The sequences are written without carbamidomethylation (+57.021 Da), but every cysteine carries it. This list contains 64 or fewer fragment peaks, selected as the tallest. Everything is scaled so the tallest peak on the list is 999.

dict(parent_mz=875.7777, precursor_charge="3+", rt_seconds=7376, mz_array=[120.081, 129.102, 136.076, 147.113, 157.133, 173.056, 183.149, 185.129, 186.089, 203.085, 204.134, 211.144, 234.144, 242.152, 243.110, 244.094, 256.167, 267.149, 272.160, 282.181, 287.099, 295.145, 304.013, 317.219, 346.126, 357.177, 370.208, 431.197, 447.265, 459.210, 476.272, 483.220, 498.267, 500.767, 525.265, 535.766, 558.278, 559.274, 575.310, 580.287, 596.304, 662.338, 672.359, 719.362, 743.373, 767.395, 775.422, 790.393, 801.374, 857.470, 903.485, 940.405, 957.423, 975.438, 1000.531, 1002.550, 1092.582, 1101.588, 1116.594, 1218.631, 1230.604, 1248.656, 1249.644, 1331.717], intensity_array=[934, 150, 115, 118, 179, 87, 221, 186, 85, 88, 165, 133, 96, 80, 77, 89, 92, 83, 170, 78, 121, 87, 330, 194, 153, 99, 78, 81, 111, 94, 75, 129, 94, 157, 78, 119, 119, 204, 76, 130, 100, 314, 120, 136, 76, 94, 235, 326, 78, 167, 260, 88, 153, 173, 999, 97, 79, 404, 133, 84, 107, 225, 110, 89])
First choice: ALANQSTDSSIAAFFTPIANELESK
Probability correct: 0.99
Lower-ranked matches: none
PTMs: none | Theoretical neutral mass: 2624.2970 Da | Bonds covered: 16 of 24 | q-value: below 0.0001 | Neutral mass: 2624.311 Da | Residues the ladder does not order: A1-L2, S6-D8, I11-A13, N20-E21, L22-E23
Ion assignments:
- 120.081: immonium F
- 129.102: y(1)-H2O
- 147.113: y(1)
- 157.133: a(2)
- 183.149: PI-CO internal
- 185.129: b(2)
- 186.089: AN internal
- 211.144: PI internal
- 234.144: y(2)
- 243.110: NQ internal
- 244.094: NE internal
- 256.167: b(3)
- 267.149: FF-CO internal
- 272.160: SIA internal
- 282.181: PIA internal
- 295.145: FF internal
- 357.177: NEL internal
- 370.208: b(4)
- 459.210: ELES internal
- 476.272: y(4)
- 498.267: b(5)
- 500.767: y(9)++
- 525.265: PIANE internal
- 719.362: y(6)
- 790.393: y(7)
- 801.374: b(8)
- 903.485: y(8)
- 957.423: b(10)-H2O
- 975.438: b(10)
- 1000.531: y(9)
- 1101.588: y(10)
- 1230.604: b(13)
- 1248.656: y(11)

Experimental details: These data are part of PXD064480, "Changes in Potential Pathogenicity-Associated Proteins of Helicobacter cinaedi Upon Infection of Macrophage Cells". Organism of origin: Helicobacter cinaedi CCUG 18818 = ATCC BAA-847. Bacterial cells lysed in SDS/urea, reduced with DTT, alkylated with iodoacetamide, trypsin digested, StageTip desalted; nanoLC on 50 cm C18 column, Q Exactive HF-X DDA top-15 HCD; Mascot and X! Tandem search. Recorded for this sample: strain: ATCC BAA-847. Cleaved with trypsin.